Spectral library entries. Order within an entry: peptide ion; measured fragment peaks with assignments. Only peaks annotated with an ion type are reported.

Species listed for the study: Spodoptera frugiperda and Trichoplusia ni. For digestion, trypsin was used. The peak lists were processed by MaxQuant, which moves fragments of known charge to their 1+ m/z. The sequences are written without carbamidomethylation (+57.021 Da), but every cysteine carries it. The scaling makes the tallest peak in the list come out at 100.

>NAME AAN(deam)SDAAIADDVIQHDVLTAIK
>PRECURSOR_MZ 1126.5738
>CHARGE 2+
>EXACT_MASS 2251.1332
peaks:
1) 147.112[8] [y1]
2) 331.234[8] [y3]
3) 389.129[9] [internal AN(deam)SD]
4) 460.169[12] [b5]
5) 513.195[11] [b6-H2O]
6) 531.200[12] [b6]
7) 545.367[7] [y5]
8) 602.240[8] [b7]
9) 769.410[8] [y14²⁺]
10) 896.529[31] [y8]
11) 896.985[8] [y17²⁺]
12) 1024.580[10] [y9]
13) 1137.671[11] [y10]
14) 1351.747[10] [y12]
15) 1466.776[22] [y13]
16) 1537.826[100] [y14]
17) 1650.929[24] [y15]
18) 1721.972[11] [y16]
19) 2252.132[68] [p]
How sure: 90%

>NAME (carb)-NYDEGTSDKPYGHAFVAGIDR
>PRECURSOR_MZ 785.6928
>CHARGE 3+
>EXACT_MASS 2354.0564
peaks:
1) 136.076[14] [Y immonium]
2) 158.056[24] [b1]
3) 175.119[15] [y1]
4) 245.078[5] [internal DE]
5) 419.125[5] [b3-NH3]
6) 436.146[6] [b3]
7) 460.250[6] [y4]
8) 531.291[18] [y5]
9) 630.359[9] [y6]
10) 754.313[6] [b13²⁺]
11) 777.423[29] [y7]
12) 848.465[33] [y8]
13) 1008.983[6] [y19-H2O²⁺]
14) 1017.970[6] [y19²⁺]
15) 1302.661[100] [y12]
16) 1430.756[12] [y13]
17) 1790.872[26] [y17]
How sure: 85%